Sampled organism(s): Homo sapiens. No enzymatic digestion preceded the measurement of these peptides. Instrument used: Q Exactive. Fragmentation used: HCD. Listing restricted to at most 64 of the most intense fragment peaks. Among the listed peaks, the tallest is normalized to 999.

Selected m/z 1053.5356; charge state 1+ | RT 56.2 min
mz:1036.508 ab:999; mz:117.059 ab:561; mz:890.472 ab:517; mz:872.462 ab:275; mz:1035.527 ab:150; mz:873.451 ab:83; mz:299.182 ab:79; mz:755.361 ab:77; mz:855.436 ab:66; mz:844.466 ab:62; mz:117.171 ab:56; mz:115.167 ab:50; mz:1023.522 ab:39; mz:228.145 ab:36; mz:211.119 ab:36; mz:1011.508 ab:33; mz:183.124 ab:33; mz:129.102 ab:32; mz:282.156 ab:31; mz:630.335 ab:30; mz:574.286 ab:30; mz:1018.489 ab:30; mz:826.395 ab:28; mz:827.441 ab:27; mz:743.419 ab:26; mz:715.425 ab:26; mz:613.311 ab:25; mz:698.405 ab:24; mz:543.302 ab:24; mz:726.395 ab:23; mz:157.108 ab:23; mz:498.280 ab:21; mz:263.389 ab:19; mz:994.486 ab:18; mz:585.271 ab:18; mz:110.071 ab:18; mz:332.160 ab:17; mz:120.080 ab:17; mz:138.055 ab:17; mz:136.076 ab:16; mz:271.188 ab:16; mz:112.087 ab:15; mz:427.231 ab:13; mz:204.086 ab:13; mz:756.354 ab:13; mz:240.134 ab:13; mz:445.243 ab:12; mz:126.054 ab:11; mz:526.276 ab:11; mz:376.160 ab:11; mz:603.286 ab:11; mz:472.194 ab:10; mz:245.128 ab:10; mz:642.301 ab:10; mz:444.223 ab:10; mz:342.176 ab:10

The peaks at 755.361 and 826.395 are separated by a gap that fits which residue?
The interval measures 71.034 and matches alanine (A), residue mass 71.037.

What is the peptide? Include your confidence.
RAAPFSLEY
P(correct): 99%
Lower-ranked matches: -

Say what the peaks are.
112.09 → Imm-R-NH3
120.08 → Imm-F
136.08 → Imm-Y
228.15 → b2
240.13 → int(AAP)
245.13 → int(PF)
271.19 → a3
299.18 → b3
332.16 → int(PFS)
445.24 → int(PFSL)
526.28 → b5-NH3
543.30 → b5
574.29 → int(PFSLE)
613.31 → b6-NH3
630.34 → b6
715.43 → a7
726.40 → b7-NH3
743.42 → b7
755.36 → y6
826.40 → y7
844.47 → a8
855.44 → b8-NH3
872.46 → b8
1035.53 → precursor-H2O
1036.51 → precursor-NH3

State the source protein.
Inorganic pyrophosphatase (PPA1, Q15181), residues 9 to 17.

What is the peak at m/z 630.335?
m/z 630.335 is assigned as b6, that is, the first 6 residues (RAAPFS), charge 1+.

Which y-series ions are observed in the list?
y6 and y7.